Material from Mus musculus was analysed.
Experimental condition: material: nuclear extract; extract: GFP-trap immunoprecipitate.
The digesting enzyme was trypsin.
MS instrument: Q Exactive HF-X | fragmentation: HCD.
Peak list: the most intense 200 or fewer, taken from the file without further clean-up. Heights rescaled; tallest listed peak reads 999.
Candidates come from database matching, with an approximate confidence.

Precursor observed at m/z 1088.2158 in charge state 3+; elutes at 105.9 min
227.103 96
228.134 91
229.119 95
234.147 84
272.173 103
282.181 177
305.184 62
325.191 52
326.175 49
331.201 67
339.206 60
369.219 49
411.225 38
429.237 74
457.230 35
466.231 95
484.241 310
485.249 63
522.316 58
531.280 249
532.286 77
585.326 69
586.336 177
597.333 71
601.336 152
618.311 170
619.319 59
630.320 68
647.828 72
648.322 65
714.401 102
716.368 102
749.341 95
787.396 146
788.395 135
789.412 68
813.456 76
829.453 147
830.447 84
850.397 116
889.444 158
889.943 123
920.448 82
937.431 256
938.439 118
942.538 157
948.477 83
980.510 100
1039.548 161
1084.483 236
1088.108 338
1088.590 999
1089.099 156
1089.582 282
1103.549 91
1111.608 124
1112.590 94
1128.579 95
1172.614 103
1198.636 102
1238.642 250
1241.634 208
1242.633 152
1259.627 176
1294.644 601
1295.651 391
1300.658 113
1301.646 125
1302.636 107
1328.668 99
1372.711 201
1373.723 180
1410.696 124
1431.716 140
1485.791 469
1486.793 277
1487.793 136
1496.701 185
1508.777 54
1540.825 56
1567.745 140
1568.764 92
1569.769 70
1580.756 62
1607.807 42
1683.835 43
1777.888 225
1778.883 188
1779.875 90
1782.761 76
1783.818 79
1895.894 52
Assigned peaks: 1294.644 (y12), 1485.791 (b13), 1295.651 (y12 M+1), 484.241 (int PLASD), 1486.793 (b13 M+1), 937.431 (y9), 531.280 (y5), 1084.483 (y10), 1777.888 (y17), 1241.634 (b11-H2O), 1372.711 (b12), 1778.883 (y17 M+1), 1496.701 (y14), 1373.723 (b12 M+1), 282.181 (int PLA), 1259.627 (b11), 618.311 (y6), 1039.548 (b9-H2O), 889.444 (y17²⁺), 942.538 (b8), 1242.633 (b11-H2O M+1), 829.453 (b7), 1567.745 (y15), 1487.793 (b13 M+2), 889.943 (y17²⁺ M+1), 938.439 (y9 M+1), 850.397 (y8), 1172.614 (b10), 716.368 (b6), 1198.636 (b22-NH3²⁺), 227.103 (b2-NH3), 749.341 (y7), 229.119 (int DL), 1103.549 (y21²⁺), 1779.875 (y17 M+2), 234.147 (y2), 532.286 (y5 M+1), 429.237 (int DSLL), 647.828 (y12²⁺), 585.326 (b5), 630.320 (b11²⁺), 485.249 (int PLASD M+1), 305.184 (y3), 339.206 (b3-H2O), 619.319 (y6 M+1), 326.175 (int DPL), 457.230 (int DLDL)
Hits:
  KDLDLMLLDDSLLPLASDPLFSTMSPEASK (prob. 0.99)
PTMs: none
Molecular formula: C144H236N32O49S2
Calculated mass: 3261.6400 Da
Intensity explained: 57%
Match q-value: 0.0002
Protein: Transcription factor EB (Tfeb, Q9R210)
Organism: Mus musculus
Precursor neutral mass: 3261.626 Da
Residues the ladder does not order: K1-L5, P14-L15, S17-D18, P19-L20, P26-E27, S29-K30